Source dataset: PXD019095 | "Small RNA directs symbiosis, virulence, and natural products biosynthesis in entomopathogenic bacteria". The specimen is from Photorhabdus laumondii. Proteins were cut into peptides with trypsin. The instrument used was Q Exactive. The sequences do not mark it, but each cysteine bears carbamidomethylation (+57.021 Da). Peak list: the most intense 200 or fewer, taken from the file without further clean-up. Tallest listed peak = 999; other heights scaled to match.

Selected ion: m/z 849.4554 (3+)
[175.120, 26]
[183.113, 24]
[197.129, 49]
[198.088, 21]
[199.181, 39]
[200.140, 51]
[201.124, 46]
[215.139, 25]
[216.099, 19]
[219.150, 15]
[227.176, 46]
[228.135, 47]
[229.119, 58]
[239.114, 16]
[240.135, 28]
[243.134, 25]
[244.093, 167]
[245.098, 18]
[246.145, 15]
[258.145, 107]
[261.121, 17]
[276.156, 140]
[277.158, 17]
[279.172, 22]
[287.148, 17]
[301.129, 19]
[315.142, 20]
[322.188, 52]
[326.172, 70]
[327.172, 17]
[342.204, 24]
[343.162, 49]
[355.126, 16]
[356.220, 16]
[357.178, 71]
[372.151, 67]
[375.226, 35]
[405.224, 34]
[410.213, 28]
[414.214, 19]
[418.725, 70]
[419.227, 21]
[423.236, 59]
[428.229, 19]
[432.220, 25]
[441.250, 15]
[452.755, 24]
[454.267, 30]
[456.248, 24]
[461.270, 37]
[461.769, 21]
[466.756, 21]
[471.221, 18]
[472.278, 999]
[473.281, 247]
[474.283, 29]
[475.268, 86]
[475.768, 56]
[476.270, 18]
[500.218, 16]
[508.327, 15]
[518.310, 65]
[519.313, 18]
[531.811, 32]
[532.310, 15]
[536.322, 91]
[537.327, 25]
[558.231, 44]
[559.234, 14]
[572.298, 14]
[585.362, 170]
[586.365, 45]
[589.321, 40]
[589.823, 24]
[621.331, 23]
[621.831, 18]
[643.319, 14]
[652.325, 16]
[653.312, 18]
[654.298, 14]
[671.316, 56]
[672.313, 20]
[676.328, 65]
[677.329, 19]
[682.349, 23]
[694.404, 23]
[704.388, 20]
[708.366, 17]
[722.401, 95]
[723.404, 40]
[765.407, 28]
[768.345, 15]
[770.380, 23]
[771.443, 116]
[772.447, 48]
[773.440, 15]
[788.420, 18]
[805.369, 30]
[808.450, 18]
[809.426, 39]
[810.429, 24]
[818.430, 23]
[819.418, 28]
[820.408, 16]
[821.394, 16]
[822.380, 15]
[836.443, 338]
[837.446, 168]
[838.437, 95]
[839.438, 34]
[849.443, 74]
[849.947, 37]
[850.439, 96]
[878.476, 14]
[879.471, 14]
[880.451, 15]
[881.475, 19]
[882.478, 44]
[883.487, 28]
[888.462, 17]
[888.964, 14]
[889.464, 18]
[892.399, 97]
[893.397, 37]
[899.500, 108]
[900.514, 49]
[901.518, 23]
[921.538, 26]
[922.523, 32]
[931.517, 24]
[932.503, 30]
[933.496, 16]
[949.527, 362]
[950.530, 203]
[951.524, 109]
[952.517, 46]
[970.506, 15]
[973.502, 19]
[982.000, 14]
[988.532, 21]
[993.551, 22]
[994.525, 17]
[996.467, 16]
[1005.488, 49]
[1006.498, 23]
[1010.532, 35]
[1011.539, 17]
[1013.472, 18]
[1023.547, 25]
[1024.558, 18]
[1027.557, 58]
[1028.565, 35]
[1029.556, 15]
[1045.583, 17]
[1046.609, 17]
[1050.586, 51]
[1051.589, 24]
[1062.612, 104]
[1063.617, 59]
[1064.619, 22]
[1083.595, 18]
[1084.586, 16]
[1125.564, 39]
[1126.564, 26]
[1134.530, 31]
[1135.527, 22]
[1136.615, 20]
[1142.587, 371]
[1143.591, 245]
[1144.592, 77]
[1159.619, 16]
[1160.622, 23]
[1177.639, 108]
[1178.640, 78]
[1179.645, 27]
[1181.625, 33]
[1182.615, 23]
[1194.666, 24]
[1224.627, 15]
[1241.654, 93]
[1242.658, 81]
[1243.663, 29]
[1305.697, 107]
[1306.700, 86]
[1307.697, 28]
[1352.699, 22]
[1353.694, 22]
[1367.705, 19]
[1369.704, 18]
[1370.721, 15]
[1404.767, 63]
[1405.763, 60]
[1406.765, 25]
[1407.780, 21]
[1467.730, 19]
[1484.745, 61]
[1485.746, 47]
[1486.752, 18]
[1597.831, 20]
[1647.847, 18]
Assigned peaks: 197.13 (int. PV); 199.18 (int. IL-CO); 200.14 (int. NI-CO); 201.12 (int. LD-CO); 215.14 (int. TL); 216.10 (int. DQ-CO); 227.18 (int. IL); 228.14 (int. NI); 229.12 (int. LD); 239.11 (int. HT); 244.09 (int. DQ); 245.10 (int. DQ isotope); 258.15 (y2-H2O); 276.16 (y2); 277.16 (y2 isotope); 287.15 (int. QW-CO); 301.13 (int. WN); 315.14 (int. QW); 322.19 (b3); 326.17 (int. PVE); 327.17 (int. PVE isotope); 342.20 (int. ILD); 343.16 (int. DQV); 357.18 (int. LDQ); 372.15 (int. DQQ); 375.23 (y3); 405.22 (b4-H2O); 410.21 (b7-NH3++); 414.21 (int. LWN); 418.73 (b7++); 419.23 (b7++ isotope); 423.24 (b4); 428.23 (int. QWL); 441.25 (y7-H2O++); 454.27 (y4-H2O); 456.25 (int. NILD); 466.76 (b8-NH3++); 471.22 (int. QVDQ); 472.28 (y4); 473.28 (y4 isotope); 474.28 (y4 2nd isotope); 475.27 (b8++); 475.77 (b8++ isotope); 476.27 (b8++ 2nd isotope); 508.33 (a5); 518.31 (b5-H2O); 519.31 (b5-H2O isotope); 531.81 (b9++); 532.31 (b9++ isotope); 536.32 (b5); 537.33 (b5 isotope); 558.23 (int. DQQW); 559.23 (int. DQQW isotope); 585.36 (y5); 586.37 (y5 isotope); 589.32 (b10++); 589.82 (b10++ isotope); 621.33 (y10++); 621.83 (y10++ isotope); 694.40 (a6); 704.39 (b6-H2O); 722.40 (b6); 723.40 (b6 isotope); 771.44 (y6); 772.45 (y6 isotope); 773.44 (y6 2nd isotope); 808.45 (a7); 818.43 (b7-H2O); 819.42 (b7-NH3); 820.41 (b7-NH3 isotope); 836.44 (b7); 837.45 (b7 isotope); 838.44 (b7 2nd isotope); 839.44 (b7 3rd isotope); 849.44 (prec+++); 882.48 (y7-NH3); 883.49 (y7-NH3 isotope); 888.46 (b15++); 888.96 (b15++ isotope); 889.46 (b15++ 2nd isotope); 899.50 (y7); 900.51 (y7 isotope); 901.52 (y7 2nd isotope); 921.54 (a8); 931.52 (b8-H2O); 932.50 (b8-NH3); 933.50 (b8-NH3 isotope); 949.53 (b8); 950.53 (b8 isotope); 951.52 (b8 2nd isotope); 952.52 (b8 3rd isotope); 1010.53 (y8-NH3); 1011.54 (y8-NH3 isotope); 1027.56 (y8); 1028.57 (y8 isotope); 1029.56 (y8 2nd isotope); 1045.58 (b9-NH3); 1062.61 (b9); 1063.62 (b9 isotope); 1064.62 (b9 2nd isotope); 1125.56 (y9-NH3); 1126.56 (y9-NH3 isotope); 1142.59 (y9); 1143.59 (y9 isotope); 1144.59 (y9 2nd isotope); 1159.62 (b10-H2O); 1160.62 (b10-NH3); 1177.64 (b10); 1178.64 (b10 isotope); 1179.65 (b10 2nd isotope); 1181.63 (y19++); 1224.63 (y10-NH3); 1241.65 (y10); 1242.66 (y10 isotope); 1243.66 (y10 2nd isotope); 1305.70 (b11); 1306.70 (b11 isotope); 1307.70 (b11 2nd isotope); 1352.70 (y11-NH3); 1353.69 (y11-NH3 isotope); 1369.70 (y11); 1370.72 (y11 isotope); 1404.77 (b12); 1405.76 (b12 isotope); 1406.77 (b12 2nd isotope); 1407.78 (b12 3rd isotope); 1484.75 (y12); 1485.75 (y12 isotope); 1486.75 (y12 2nd isotope); 1597.83 (y13); 1647.85 (b14)
Top hit: AIHTLWNILDQVDQQWLPVEK
Estimated probability: 99%
Calculated mass: 2545.3329 Da; Precursor error: +4.5 ppm; Share of listed intensity explained: 83%; Bond coverage: 18 of 20; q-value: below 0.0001; Protein: 2,3-bisphosphoglycerate-dependent phosphoglycerate mutase (gpmA, Q7N6S0); Position in protein: 63-83; Measured neutral mass: 2545.344 Da